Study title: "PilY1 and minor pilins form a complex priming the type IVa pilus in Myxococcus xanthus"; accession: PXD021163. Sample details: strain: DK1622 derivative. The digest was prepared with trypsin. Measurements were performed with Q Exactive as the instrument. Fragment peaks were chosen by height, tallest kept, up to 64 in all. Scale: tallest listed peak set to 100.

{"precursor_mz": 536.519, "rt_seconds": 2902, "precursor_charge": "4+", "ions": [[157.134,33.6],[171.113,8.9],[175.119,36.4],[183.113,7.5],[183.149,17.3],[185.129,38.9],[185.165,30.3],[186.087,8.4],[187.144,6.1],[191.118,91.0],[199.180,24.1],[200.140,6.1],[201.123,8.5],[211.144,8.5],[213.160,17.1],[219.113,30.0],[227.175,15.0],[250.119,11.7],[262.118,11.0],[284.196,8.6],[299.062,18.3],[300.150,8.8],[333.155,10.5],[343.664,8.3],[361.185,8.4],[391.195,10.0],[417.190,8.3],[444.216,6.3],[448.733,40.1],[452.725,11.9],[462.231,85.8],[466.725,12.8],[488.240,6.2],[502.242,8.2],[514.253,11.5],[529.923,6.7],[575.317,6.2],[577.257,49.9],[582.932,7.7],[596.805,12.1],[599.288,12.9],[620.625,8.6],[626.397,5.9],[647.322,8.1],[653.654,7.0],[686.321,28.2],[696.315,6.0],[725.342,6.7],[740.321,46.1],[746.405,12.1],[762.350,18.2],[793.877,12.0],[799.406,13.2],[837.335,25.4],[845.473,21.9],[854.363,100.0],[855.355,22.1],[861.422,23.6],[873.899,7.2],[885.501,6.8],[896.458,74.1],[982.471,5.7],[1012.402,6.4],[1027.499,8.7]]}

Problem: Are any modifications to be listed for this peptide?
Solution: Yes, the peptide carries carbamidomethylation on C5.

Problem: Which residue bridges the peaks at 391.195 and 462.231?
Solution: Subtraction gives 71.036, which matches the residue mass of alanine (A) (71.037).

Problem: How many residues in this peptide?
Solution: 19 amino acid residues.

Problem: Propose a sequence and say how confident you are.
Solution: LAVLC(cam)HDLGHMPLSHASER
ID confidence: secure, 99%

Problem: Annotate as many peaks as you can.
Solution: [(157.134, "a2"), (175.119, "y1"), (185.129, "b2"), (284.196, "b3"), (300.150, "y5++"), (343.664, "y6++"), (391.195, "y3"), (444.216, "y4-H2O"), (448.733, "y8++"), (462.231, "y4"), (514.253, "y9++"), (582.932, "y15+++"), (599.288, "y5"), (620.625, "y16+++"), (653.654, "y17+++"), (686.321, "y6"), (725.342, "y13++"), (793.877, "y14++"), (799.406, "y7"), (873.899, "y15++"), (896.458, "y8"), (1027.499, "y9")]

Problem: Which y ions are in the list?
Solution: y1, y3, y4, y5, y6, y7, y8, y9, y13, y14, y15, y16 and y17.

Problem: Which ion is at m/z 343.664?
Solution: You are looking at y6++ at m/z 343.664, which corresponds to the last 6 residues (SHASER), charge 2+.